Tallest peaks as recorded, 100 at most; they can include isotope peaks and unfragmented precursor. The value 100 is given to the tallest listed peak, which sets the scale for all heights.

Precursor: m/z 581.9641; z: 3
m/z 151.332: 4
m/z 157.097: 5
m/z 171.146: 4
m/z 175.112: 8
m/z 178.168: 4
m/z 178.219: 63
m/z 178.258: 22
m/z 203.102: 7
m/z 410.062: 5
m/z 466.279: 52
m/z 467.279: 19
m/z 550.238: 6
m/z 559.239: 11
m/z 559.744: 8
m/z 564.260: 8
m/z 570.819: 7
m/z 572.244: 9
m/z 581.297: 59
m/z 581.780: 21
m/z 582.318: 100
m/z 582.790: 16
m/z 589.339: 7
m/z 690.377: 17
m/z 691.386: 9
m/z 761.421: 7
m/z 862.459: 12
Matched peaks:
y6 589.339
y7 690.377
y8 761.421
y9 862.459
b2 203.102
y7 13C 691.386
Putative peptide: TTTASGVTYTATGVQSAK
Match confidence: 90%
Other candidates: none close
Molecular formula: C73H122N20O29
Error: +1.0 ppm
Intensity explained: 12%
Cleavages seen: 5 of 17
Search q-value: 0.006
Protein: Uncharacterized protein (I4F81_005325, A0ACC3BYV8)
Position in protein: 30-47
Measured neutral mass: 1742.870 Da
Residues whose order the peaks leave open: T3-Y9, G13-K18

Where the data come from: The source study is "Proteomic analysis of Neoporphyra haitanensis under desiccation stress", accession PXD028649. The sample was taken from Pyropia haitanensis. Sample details: material: thalli; treatment: desiccation to 5% relative water content. The sample was digested using trypsin. Tandem mass spectra were obtained on Orbitrap Fusion Lumos by means of HCD fragmentation.